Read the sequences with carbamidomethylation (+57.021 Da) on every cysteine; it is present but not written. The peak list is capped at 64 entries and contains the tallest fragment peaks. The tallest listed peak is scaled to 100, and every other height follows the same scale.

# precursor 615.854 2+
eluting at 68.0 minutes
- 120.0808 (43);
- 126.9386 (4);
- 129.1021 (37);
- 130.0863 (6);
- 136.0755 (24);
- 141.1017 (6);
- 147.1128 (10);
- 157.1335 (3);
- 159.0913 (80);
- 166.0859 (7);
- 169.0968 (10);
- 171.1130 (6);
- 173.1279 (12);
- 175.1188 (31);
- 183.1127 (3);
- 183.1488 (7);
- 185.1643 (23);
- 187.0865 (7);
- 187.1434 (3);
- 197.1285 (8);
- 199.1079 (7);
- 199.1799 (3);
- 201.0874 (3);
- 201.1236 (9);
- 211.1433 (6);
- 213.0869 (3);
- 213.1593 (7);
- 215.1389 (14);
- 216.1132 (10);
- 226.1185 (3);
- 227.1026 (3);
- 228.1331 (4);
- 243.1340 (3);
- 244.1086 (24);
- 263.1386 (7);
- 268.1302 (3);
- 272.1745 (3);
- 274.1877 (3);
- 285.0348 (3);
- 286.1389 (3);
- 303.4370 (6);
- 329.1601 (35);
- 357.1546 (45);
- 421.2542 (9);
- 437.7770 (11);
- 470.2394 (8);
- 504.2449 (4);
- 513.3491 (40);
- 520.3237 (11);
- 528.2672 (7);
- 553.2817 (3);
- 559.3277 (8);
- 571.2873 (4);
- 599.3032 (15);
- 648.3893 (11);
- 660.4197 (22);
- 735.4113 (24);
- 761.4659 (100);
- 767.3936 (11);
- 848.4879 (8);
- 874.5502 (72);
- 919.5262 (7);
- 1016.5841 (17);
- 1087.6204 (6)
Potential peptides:
* [Acetyl]-AGWITFPLKR (99%)
PTMs: acetylation on the N-terminus
Formula: C60H91N15O13
Theoretical neutral mass: 1229.6921 Da
Share of listed intensity explained: 61%
Bond coverage: 6 of 9
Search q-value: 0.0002
Order not shown by the fragments: G2-W3, P7-K9
Peak labels: 175.1188: y1, 513.3491: y4, 660.4197: y5, 761.4659: y6, 874.5502: y7, 437.7770: y7(2+), 559.3277: y9(2+), 357.1546: b3, 470.2394: b4, 571.2873: b5, 553.2817: b5-18, 329.1601: a3, 183.1488: int(PL-28), 187.1434: int(IT-28), 197.1285: int(IT-18), 211.1433: int(PL), 215.1389: int(IT), 216.1132: int(GW-28), 244.1086: int(GW), 120.0808: imm. F, 159.0913: imm. W

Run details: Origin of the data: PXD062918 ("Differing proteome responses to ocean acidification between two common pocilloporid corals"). Sample from Stylophora pistillata. Cleaved with trypsin. Fragmentation was carried out by HCD.